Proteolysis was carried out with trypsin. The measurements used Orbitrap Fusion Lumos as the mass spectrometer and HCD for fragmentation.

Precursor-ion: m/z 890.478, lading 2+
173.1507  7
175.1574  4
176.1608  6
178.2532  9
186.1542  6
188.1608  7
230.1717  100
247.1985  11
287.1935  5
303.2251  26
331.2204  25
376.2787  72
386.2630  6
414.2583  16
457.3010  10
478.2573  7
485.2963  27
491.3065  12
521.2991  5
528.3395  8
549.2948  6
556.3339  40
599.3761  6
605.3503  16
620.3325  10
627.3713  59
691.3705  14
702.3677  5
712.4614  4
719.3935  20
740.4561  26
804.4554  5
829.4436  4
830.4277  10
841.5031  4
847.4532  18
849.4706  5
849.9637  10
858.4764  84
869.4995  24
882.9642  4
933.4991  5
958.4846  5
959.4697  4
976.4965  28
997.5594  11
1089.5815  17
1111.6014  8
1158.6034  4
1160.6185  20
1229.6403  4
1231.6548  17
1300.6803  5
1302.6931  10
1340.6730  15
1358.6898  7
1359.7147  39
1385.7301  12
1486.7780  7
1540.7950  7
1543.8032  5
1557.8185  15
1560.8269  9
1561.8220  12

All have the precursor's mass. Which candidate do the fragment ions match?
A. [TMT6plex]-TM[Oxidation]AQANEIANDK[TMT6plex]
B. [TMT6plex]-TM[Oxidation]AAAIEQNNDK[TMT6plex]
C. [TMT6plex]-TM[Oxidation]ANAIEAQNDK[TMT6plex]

B - [TMT6plex]-TM[Oxidation]AAAIEQNNDK[TMT6plex]. Matched b and y fragment ions: 8 for A, 17 for B and 12 for C.

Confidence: very high
Peak labels:
376.2787: y1
491.3065: y2
605.3503: y3
719.3935: y4
847.4532: y5
976.4965: y6
1089.5815: y7
1160.6185: y8
1231.6548: y9
1302.6931: y10
331.2204: b1
478.2573: b2
549.2948: b3
620.3325: b4
691.3705: b5
804.4554: b6
933.4991: b7
702.3677: y4-NH3
829.4436: y5-H2O
830.4277: y5-NH3
958.4846: y6-H2O
959.4697: y6-NH3
1385.7301: y11-CH4SO
414.2583: b2-CH4SO
485.2963: b3-CH4SO
556.3339: b4-CH4SO
627.3713: b5-CH4SO
740.4561: b6-CH4SO
869.4995: b7-CH4SO
997.5594: b8-CH4SO
1111.6014: b9-CH4SO
1340.6730: b11-CH4SO
303.2251: a1
521.2991: a3
858.4764: prec-CH4SO²⁺
230.1717: cleaved tag